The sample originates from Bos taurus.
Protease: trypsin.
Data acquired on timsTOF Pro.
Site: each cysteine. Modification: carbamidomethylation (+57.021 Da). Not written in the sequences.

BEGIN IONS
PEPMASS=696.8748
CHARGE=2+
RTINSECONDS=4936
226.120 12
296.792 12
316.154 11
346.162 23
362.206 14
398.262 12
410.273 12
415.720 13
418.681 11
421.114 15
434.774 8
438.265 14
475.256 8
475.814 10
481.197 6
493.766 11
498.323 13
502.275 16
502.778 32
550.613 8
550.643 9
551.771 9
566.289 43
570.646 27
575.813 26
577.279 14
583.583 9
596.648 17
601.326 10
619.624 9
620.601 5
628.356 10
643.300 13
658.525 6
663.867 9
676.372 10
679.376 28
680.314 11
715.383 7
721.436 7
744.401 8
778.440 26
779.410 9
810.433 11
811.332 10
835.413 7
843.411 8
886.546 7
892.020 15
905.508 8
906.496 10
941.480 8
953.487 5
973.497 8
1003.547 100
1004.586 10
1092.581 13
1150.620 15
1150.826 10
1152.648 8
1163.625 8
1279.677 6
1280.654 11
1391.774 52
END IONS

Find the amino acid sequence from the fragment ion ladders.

A neutral mass of 1391.735 Da follows from the precursor at m/z 696.8748 with charge 2+.

The y series goes from the C-terminus, and its starting value is water plus a proton (19.018):
y? 566.289: +547.271 = a gap, left open
y? 679.376: +113.087 = L/I
y? 778.440: +99.064 = V
y? 906.496: +128.056 = Q
y? 1003.547: +97.051 = P
y? 1150.620: +147.073 = F
y? 1279.677: +129.057 = E
How far from the last y ion to MH+? 113.07 = L/I

That gives LEFPQVL<547.271>; these steps do not settle the rest. L is written for L/I.

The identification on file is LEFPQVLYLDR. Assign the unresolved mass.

YLDR accounts for the 547.271 gap (calc. 547.275).
Peptide mass: 1391.745 Da (calculated).

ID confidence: 99%
Peak identities: 362.206 (a3), 438.265 (int(PQVL)), 493.766 (y8-17(2+)), 502.275 (y8(2+)), 566.289 (y4), 575.813 (y9(2+)), 601.326 (int(PQVLY)), 679.376 (y5), 778.440 (y6), 810.433 (b7-17), 906.496 (y7), 973.497 (b8-17), 1003.547 (y8), 1150.620 (y9), 1279.677 (y10)